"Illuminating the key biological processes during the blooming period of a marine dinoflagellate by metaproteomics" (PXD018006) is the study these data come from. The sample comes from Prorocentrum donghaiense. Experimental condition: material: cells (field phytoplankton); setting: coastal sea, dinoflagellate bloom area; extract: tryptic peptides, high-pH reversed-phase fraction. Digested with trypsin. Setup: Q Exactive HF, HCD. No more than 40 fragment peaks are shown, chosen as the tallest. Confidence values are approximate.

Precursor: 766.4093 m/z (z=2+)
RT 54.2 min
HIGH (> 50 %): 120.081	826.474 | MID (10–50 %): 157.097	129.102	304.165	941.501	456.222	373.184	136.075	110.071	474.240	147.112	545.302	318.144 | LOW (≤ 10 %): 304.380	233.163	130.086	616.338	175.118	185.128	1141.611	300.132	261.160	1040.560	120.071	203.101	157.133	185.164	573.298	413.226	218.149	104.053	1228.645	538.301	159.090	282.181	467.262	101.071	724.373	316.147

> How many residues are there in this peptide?
Residue count: 15.

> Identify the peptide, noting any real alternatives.
#1 (carb)-LFSTVDPLAANAAAK: fairly confident

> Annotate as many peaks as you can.
120.081 imm. F
129.102 a1
130.086 y1-NH3
147.112 y1
157.097 b1
157.133 int LA-CO
185.128 int LA
218.149 y2
282.181 int PLA
304.165 b2
316.147 int TVD
373.184 b3-H2O
467.262 int PLAAN
545.302 y6
573.298 b5-H2O
616.338 y7
826.474 y9
941.501 y10
1040.560 y11
1141.611 y12
1228.645 y13